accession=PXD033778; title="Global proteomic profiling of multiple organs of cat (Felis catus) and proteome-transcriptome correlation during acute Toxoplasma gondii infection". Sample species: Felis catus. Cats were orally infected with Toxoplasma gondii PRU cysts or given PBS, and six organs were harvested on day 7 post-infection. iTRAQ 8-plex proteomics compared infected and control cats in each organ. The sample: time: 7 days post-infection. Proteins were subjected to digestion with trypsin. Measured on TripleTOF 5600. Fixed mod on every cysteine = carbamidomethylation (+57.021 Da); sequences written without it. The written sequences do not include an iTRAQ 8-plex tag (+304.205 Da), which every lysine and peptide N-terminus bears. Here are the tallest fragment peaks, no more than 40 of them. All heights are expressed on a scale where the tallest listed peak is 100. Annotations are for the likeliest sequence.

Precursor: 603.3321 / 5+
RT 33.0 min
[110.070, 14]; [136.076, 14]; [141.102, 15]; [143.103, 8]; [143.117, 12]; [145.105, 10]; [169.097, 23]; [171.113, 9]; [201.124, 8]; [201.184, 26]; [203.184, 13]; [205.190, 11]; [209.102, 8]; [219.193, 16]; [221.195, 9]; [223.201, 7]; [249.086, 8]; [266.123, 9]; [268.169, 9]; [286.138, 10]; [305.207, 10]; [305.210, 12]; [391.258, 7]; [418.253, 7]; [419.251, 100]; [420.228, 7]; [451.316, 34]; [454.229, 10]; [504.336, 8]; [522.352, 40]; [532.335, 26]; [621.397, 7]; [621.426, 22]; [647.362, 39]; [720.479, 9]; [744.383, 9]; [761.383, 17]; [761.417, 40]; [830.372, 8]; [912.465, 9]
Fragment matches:
451.316 y1 +K
522.352 y2 +A
621.426 y3 +V
720.479 y4 +V
419.251 b1 +N
532.335 b2 +I
647.362 b3 +D
761.417 b4 +N
744.383 b4-NH3
912.465 b6-NH3
391.258 a1
504.336 a2
141.102 PA-CO internal
143.117 AV-CO internal
169.097 PA internal
171.113 AV internal
209.102 HA internal
266.123 HQ internal
286.138 VAD internal
454.229 PAVAD internal
110.070 immonium H
136.076 immonium Y
305.210 intact tag
Proposed peptide: NIDNPAVADIYTEHAHQVVVAK
Probability: 90%
Elemental formula: C120[13C]14H214N36[15N]2O40
Error: -1.6 ppm
Bond coverage: 8 of 21
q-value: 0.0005
Protein match: WD repeat domain 1 (WDR1, A0ABI7ZXA9)
Protein positions: 44-65
Species: Felis catus
Measured neutral mass: 3011.624 Da